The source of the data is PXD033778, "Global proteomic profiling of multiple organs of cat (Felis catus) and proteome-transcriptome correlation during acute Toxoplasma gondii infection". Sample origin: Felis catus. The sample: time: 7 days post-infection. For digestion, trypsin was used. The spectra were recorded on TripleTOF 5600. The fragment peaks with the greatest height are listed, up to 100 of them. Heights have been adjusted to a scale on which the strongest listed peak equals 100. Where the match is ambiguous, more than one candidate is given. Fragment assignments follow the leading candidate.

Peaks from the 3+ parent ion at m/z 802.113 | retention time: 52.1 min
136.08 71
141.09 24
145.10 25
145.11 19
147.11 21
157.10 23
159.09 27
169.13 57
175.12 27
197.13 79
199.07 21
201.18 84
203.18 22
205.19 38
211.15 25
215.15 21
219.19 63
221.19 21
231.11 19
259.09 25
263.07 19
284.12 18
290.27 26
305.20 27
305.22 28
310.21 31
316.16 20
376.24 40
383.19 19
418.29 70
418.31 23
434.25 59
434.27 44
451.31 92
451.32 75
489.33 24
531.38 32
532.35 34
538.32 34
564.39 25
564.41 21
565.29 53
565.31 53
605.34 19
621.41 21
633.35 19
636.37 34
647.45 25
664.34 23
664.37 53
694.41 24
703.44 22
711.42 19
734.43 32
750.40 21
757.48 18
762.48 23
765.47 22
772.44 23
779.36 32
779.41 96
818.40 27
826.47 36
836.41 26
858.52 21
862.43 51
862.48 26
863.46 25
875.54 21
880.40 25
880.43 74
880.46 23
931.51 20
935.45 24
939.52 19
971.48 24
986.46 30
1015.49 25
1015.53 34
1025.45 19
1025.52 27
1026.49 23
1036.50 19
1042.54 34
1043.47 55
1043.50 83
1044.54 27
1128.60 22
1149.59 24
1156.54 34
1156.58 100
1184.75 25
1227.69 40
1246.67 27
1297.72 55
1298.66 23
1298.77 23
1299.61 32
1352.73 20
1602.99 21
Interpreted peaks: 1156.58 = b7, 1043.50 = b6, 451.32 = y1, 880.43 = b5, 136.08 = immonium Y, 434.25 = b1, 565.29 = b2, 664.37 = b3, 862.43 = b5-H2O, 826.47 = y4, 636.37 = a3, 538.32 = internal PVILD, 862.48 = y12-NH3^2, 564.39 = y2, 694.41 = y3-NH3, 875.54 = y5-CH4SO, 1352.73 = b9, 711.42 = y3
Possible identities:
#1 [iTRAQ8plex]-EMVDTYLPVILDM[Oxidation]IK[iTRAQ8plex], 99%
Modified residues: an iTRAQ 8-plex tag on the N-terminus, oxidation on M13 and an iTRAQ 8-plex tag on K15
Elemental formula: C95[13C]14H182N22[15N]2O31S2
Calculated monoisotopic mass: 2403.3255 Da
Intensity explained: 25%
Species: Felis catus
Measured neutral mass: 2403.317 Da